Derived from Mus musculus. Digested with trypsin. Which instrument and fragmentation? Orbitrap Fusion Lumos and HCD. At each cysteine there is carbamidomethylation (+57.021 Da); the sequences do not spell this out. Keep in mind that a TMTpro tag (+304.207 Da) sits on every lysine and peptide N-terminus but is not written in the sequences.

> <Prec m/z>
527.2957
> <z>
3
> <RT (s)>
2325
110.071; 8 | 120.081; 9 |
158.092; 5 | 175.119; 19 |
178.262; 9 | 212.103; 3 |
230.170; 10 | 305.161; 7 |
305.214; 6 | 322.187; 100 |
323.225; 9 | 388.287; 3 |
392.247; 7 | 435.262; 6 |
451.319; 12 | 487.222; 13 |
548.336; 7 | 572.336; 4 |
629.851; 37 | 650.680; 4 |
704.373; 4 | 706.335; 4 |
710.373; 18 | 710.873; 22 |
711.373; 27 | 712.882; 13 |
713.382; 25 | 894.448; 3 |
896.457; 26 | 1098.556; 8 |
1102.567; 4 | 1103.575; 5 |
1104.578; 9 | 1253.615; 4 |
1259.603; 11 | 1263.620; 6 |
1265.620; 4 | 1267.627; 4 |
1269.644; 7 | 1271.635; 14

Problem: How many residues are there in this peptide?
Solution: Number of residues: 8.

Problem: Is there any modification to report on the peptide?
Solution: No modifications to list.

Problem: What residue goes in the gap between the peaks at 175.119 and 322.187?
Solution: For a gap of 147.068, the match is phenylalanine (F), with residue mass 147.068.

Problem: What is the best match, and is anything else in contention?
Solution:
1) SFGDKDFR	secure, 99%

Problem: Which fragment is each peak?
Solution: 120.081 (F immonium), 158.092 (y1-NH3), 175.119 (y1), 305.161 (y2-NH3), 305.214 (whole tag), 322.187 (y2), 392.247 (b1), 435.262 (y4++), 548.336 (internal DK), 572.336 (b5++), 629.851 (b6++)

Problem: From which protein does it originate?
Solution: LIM and calponin homology domains-containing protein 1 (Limch1, Q3UH68), residues 38 to 45.

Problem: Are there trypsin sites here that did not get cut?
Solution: 1, C-terminal to K5.

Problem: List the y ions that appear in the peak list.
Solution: y1, y2 and y4.